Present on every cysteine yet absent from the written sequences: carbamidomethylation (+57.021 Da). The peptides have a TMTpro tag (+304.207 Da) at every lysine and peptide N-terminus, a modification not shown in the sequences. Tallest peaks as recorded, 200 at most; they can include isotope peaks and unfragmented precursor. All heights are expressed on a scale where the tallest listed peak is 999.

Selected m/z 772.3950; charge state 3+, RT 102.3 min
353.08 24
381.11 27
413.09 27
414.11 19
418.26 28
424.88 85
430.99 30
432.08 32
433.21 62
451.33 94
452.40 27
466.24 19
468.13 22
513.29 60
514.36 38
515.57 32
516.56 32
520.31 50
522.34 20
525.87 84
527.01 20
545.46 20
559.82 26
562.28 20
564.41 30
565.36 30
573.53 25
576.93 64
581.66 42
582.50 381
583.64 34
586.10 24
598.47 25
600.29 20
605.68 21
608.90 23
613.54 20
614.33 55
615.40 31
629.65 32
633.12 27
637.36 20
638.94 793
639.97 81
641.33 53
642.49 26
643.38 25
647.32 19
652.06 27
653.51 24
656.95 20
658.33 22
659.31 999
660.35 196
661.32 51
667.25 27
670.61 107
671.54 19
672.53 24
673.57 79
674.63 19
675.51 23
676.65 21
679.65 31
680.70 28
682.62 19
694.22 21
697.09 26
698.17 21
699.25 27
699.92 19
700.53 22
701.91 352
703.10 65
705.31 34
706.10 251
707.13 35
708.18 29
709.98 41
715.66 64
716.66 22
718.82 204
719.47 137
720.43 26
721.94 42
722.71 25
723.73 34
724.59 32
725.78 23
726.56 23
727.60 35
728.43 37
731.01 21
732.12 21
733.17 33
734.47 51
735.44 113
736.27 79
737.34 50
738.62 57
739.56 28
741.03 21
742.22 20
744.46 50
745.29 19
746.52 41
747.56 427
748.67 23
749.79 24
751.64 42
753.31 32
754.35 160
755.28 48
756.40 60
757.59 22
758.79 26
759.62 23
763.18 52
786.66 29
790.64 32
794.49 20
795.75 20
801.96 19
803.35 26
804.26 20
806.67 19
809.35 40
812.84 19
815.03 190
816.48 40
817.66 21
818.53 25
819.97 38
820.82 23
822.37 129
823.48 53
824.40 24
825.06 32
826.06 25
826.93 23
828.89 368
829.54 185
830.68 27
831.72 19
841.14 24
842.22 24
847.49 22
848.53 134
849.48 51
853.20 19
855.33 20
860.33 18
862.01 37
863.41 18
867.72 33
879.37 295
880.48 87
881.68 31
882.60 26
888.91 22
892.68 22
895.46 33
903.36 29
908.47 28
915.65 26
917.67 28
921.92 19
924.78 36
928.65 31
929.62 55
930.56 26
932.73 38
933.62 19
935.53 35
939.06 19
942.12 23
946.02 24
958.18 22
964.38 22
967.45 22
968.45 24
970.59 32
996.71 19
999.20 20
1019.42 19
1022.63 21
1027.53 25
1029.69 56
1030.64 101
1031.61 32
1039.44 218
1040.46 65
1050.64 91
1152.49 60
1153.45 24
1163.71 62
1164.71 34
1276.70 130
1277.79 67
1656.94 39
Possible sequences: {"LM(+15.99)GILSDLLCGYPEGGGSR": "99%"}
Modified residues: oxidation on M2; Molecular formula: C93[13C]7H164N24[15N]2O32S2; Theoretical neutral mass: 2314.1622 Da; Matched intensity: 45%; Bonds covered: 12 of 18; Protein's organism: Homo sapiens; Observed mass: 2314.163 Da
Fragment annotation:
- 433.21: y(5)
- 562.28: y(6)
- 659.31: y(7)
- 822.37: y(8)
- 879.37: y(9)
- 1039.44: y(10)
- 1152.49: y(11)
- 418.26: b(1)
- 735.44: b(4)
- 848.53: b(5)
- 424.88: b(5)++
- 935.53: b(6)
- 1050.64: b(7)
- 525.87: b(7)++
- 1163.71: b(8)
- 582.50: b(8)++
- 1276.70: b(9)
- 638.94: b(9)++
- 718.82: b(10)++
- 747.56: b(11)++
- 1656.94: b(12)
- 828.89: b(12)++
- 660.35: y(7) 13C
- 823.48: y(8) 13C
- 849.48: b(5) 13C
- 880.48: y(9) 13C
- 1040.46: y(10) 13C
- 1153.45: y(11) 13C
- 1164.71: b(8) 13C
- 1277.79: b(9) 13C

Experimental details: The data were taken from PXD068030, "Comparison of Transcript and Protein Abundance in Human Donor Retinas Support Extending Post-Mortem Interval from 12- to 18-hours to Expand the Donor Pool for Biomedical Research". The sample analysed here came from Homo sapiens. Conditions of this sample: material: retina (macular punch inferior to fovea); mixed in multiplex: post-mortem interval 12 h and 18 h, 7 donors; fraction: high pH fraction 33% acetonitrile. Proteins were subjected to digestion with trypsin. Spectra were acquired by CID fragmentation; the instrument was Orbitrap Eclipse. Fragment masses are of low resolution, good to about 0.5 m/z.